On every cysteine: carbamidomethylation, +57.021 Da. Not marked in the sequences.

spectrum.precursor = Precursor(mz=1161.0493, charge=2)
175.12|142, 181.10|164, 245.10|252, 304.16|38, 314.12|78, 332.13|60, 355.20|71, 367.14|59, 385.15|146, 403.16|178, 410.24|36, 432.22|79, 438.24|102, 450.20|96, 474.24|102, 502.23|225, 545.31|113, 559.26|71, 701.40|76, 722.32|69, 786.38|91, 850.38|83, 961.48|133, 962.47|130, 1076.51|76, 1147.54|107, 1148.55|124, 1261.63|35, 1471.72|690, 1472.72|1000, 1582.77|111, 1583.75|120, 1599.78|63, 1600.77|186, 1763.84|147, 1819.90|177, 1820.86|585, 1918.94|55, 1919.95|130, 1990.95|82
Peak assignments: 175.12 is y1, 304.16 is y2, 432.22 is y3, 545.31 is y4, 701.40 is y6, 961.48 is y8, 1076.51 is y9, 1147.54 is y10, 1471.72 is y13, 1599.78 is y14, 1918.94 is y17, 245.10 is b2, 332.13 is b3, 403.16 is b4, 502.23 is b5, 559.26 is b6, 722.32 is b7, 850.38 is b8, 1582.77 is y14-NH3, 181.10 is b2-CH4SO, 314.12 is b3-H2O, 385.15 is b4-H2O, 438.24 is b5-CH4SO, 786.38 is b8-CH4SO, 474.24 is a5, 355.20 is int PSAV, 1148.55 is y10+i, 1472.72 is y13+i
Plausible peptides:
1. M[Oxidation]PSAVGYQPNLADEMGVLQER	almost certain
Modified residues: oxidation on M1 | Calculated mass: 2320.0828 Da | Intensity explained: 72% | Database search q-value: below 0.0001 | Order not shown by the fragments: M1-P2, P9-L11, E14-M15, G16-V17

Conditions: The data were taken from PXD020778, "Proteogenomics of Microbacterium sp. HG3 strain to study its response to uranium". Sample: Microbacterium sp. Proteins were separated by SDS-PAGE, gel bands were excised and digested with trypsin, and peptides were analysed by nanoLC-MS/MS with a 180-min gradient on a Q Exactive HF. Sample conditions: strain: HG3. Enzymatic digestion was performed using trypsin. The measurements were made on Q Exactive HF.